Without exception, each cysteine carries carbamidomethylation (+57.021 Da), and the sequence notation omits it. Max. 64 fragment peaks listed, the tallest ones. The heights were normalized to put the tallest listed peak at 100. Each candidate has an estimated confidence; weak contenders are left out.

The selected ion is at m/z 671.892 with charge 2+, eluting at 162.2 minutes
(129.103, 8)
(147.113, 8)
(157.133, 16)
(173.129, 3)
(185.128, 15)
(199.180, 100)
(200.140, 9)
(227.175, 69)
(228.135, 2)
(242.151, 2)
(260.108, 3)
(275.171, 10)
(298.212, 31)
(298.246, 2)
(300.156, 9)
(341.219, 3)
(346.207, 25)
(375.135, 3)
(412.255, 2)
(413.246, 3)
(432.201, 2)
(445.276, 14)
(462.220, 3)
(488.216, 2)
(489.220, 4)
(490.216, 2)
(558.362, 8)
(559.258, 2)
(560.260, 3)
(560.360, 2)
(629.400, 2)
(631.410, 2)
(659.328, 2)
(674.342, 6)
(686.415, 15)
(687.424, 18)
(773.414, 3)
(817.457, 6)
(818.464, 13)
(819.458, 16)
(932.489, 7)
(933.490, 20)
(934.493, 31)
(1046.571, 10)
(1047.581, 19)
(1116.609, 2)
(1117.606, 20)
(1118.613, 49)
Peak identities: 147.11: y1, 275.17: y3, 346.21: y4, 445.28: y5, 558.36: y6, 629.40: y7, 686.42: y8, 817.46: y9, 932.49: y10, 1116.61: y12, 227.18: b2, 298.21: b3, 129.10: y1-H2O, 200.14: y2-H2O, 199.18: a2, 157.13: int(IA-CO), 185.13: int(IA), 228.14: int(VAG), 242.15: int(GAL), 260.11: int(MGA), 300.16: int(ALD), 341.22: int(GALV), 375.14: int(DMGA)
Proposed peptide: LIALDMGALVAGAK
Est. probability: 0.99
Mods: none
Formula: C60H107N15O17S
Neutral mass: 1341.769 Da
Order not fixed by the main ion series: G12-A13

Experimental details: Proteins were proteolysed with trypsin. The mass spectrometer used for acquisition was Q Exactive.